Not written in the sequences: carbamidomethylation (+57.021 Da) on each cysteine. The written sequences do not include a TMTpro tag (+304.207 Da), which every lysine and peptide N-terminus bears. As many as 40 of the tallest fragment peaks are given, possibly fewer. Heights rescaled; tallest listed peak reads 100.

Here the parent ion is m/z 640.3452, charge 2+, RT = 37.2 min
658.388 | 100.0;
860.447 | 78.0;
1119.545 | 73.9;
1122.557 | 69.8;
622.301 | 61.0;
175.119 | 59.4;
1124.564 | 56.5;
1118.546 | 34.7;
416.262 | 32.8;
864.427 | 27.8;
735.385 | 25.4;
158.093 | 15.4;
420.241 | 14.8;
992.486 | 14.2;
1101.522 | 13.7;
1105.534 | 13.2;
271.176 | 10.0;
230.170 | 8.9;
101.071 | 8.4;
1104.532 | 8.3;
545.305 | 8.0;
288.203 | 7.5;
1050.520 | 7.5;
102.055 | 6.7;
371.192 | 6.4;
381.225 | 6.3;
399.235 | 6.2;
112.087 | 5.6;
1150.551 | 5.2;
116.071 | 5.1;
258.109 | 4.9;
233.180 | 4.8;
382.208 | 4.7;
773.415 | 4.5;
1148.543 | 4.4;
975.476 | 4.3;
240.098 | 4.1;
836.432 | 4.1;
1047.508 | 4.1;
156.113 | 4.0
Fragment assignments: 101.071 immonium Q; 102.055 immonium E; 112.087 immonium R-NH3; 158.093 y1-NH3; 175.119 y1; 240.098 int EQ-H2O; 258.109 int EQ; 271.176 y2-NH3; 288.203 y2; 371.192 int IEQ; 399.235 y3-NH3; 416.262 y3; 420.241 b1; 545.305 y4; 622.301 b3; 658.388 y5; 735.385 b4; 773.415 y6; 836.432 a5; 860.447 y7; 864.427 b5; 992.486 b6
Proposed sequence: DSDIEQLR
Confidence: secure
Could also be: -
Monoisotopic mass: 1278.6740 Da | Precursor mass error: +1.4 ppm | Matched intensity: 61% | Taxon: Homo sapiens | Neutral mass: 1278.676 Da

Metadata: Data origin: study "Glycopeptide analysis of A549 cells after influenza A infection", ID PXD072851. Experimental condition: organism: Homo sapiens; influenza A virus; strain: A549; material: cells; fraction: F13. Peptides were produced with trypsin as the protease. Precursors were fragmented using HCD.